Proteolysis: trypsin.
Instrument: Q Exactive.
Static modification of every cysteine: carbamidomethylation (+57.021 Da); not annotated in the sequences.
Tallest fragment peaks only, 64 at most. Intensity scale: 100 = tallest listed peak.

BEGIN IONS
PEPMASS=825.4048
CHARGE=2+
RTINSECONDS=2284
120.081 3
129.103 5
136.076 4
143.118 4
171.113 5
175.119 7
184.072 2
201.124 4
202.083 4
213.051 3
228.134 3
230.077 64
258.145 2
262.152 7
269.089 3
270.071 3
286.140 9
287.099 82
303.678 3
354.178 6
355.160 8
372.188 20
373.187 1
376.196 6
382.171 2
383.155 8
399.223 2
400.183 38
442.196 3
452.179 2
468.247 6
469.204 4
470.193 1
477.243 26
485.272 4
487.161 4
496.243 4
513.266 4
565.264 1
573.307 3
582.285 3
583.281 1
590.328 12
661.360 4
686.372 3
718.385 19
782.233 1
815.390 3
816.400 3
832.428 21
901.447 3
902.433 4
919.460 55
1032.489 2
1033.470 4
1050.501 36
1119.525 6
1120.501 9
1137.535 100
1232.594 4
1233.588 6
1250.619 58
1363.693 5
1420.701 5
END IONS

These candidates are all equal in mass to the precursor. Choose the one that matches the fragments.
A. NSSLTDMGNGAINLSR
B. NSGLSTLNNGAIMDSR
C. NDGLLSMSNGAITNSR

C

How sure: very high
Explained peaks:
* 1137.535 = y11
* 287.099 = b3
* 230.077 = b2
* 1250.619 = y12
* 919.460 = y9
* 400.183 = b4
* 1050.501 = y10
* 477.243 = y4
* 832.428 = y8
* 372.188 = a4
* 718.385 = y7
* 590.328 = y5
* 286.140 = int(DGL)
* 1120.501 = y11-NH3
* 383.155 = b4-NH3
* 175.119 = y1
* 262.152 = y2
* 376.196 = y3
* 1233.588 = y12-NH3
* 1119.525 = y11-H2O
* 171.113 = int(GL)
* 1363.693 = y13
* 661.360 = y6
* 513.266 = b5
* 496.243 = b5-NH3
* 1232.594 = y12-H2O
* 202.083 = a2
* 1033.470 = y10-NH3
* 902.433 = y9-NH3
* 485.272 = a5
* 201.124 = int(LS)
* 143.118 = int(GL-CO)
* 270.071 = b3-NH3
* 816.400 = prec-H2O^2
* 582.285 = b6-H2O
* 901.447 = y9-H2O
* 269.089 = b3-H2O
* 573.307 = y5-NH3
* 213.051 = b2-NH3
* 1032.489 = y10-H2O
* 399.223 = int(DGLL)
* 382.171 = b4-H2O